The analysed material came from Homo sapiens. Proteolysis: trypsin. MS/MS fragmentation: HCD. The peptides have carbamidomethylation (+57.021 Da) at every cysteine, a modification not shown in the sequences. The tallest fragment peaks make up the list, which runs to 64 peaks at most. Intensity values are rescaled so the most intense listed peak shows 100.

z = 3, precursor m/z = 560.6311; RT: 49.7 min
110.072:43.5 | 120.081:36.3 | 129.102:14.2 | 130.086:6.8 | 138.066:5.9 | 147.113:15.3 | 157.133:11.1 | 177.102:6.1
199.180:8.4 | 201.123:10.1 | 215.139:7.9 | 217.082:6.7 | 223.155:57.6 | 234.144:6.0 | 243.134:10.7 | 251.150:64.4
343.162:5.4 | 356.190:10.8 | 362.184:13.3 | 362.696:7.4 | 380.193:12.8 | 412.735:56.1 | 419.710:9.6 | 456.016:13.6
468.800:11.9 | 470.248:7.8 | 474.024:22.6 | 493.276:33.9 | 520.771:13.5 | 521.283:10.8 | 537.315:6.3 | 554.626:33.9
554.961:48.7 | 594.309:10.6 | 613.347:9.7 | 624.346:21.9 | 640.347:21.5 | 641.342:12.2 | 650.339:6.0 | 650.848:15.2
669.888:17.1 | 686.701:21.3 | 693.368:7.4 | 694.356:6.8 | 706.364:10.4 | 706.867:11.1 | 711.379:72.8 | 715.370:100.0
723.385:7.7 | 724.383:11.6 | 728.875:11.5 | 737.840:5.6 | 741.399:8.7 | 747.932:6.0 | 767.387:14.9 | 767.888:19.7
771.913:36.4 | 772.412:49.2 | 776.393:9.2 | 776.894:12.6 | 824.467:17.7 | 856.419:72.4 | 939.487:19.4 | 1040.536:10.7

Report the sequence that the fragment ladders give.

Precursor m/z 560.6311, charge 3+, neutral mass 1678.871 Da.

We read the y series from the C-terminus, starting from water plus a proton (19.018):
y1 147.113: +128.095 = K
y2 234.144: +87.031 = S
y4 537.315: +303.171 = a gap that fits F + R (order open)
y5 624.346: +87.031 = S
y6 711.379: +87.033 = S
y7 824.467: +113.088 = L/I
y8 939.487: +115.020 = D
y9 1040.536: +101.049 = T
The gap from the last y ion to the whole peptide (MH+) is 639.34, which corresponds to an unassigned stretch

b ladder, read from the N-terminal end, beginning with a proton (1.007):
b2 251.150: +250.143 = a gap that fits H + L/I (order open)
b3 380.193: +129.043 = E
b4 493.276: +113.083 = L/I
b5 640.347: +147.071 = F
b6 741.399: +101.052 = T
b7 856.419: +115.020 = D

Reading, N- to C-terminus: (250.143 Da)ELFTDLSS(303.171 Da)SK (unresolved stretches are given as masses). Each L may be isoleucine.

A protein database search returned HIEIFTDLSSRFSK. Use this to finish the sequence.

HI accounts for the 250.143 gap (calc. 250.143).
RF accounts for the 303.171 gap (calc. 303.170).
Total: 1678.868 Da calculated, 1678.871 Da from the precursor.

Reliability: 99%
Labelled peaks:
147.113: y_1
234.144: y_2
537.315: y_4
624.346: y_5
711.379: y_6
356.190: y_6²⁺
824.467: y_7
412.735: y_7²⁺
939.487: y_8
470.248: y_8²⁺
1040.536: y_9
520.771: y_9²⁺
594.309: y_10²⁺
650.848: y_11²⁺
715.370: y_12²⁺
771.913: y_13²⁺
251.150: b_2
380.193: b_3
493.276: b_4
640.347: b_5
741.399: b_6
856.419: b_7
650.339: b_11²⁺
767.387: b_13²⁺
129.102: y_1-H2O
130.086: y_1-NH3
693.368: y_6-H2O
694.356: y_6-NH3
706.364: y_12-H2O²⁺
362.184: b_3-H2O
723.385: b_6-H2O
419.710: b_7-H2O²⁺
223.155: a_2
554.626: parent-H2O³⁺
201.123: int LS
215.139: int IE-CO
217.082: int TD
243.134: int IE
110.072: imm. H
120.081: imm. F
554.961: parent-H2O³⁺ M+1
706.867: y_12-H2O²⁺ M+1
767.888: b_13²⁺ M+1
772.412: y_13²⁺ M+1